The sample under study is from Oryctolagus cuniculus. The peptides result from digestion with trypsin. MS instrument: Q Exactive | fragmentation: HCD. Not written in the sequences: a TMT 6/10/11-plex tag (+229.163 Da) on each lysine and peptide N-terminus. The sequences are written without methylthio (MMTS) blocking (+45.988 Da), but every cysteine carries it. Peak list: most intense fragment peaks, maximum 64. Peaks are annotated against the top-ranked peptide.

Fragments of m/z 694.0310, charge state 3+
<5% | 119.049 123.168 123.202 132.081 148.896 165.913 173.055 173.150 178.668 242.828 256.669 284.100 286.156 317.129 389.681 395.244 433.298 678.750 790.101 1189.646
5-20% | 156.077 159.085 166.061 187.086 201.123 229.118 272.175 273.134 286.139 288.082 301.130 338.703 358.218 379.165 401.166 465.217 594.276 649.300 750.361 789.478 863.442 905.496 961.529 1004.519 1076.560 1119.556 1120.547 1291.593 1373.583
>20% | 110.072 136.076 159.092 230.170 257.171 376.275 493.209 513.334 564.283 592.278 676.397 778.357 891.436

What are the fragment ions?
110.072: imm. H, 136.076: imm. Y, 159.092: imm. W, 173.055: int. DG, 201.123: int. LD-28, 229.118: int. LD, 230.170: tag ion, 257.171: y2^2, 273.134: int. YH-28, 286.139: int. LDG, 286.156: int. VW, 288.082: int. DGD, 301.130: int. YH, 338.703: y3^2, 376.275: y1, 379.165: b1, 395.244: y4^2, 401.166: int. LDGD, 465.217: a2, 493.209: b2, 513.334: y2, 564.283: a3, 592.278: b3, 676.397: y3, 750.361: a4, 778.357: b4, 789.478: y4, 863.442: a5, 891.436: b5, 961.529: y6, 1004.519: b6, 1076.560: y7, 1119.556: b7, 1189.646: y8, 1291.593: b9

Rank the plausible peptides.
  CNVWILDGDLYHK (0.99)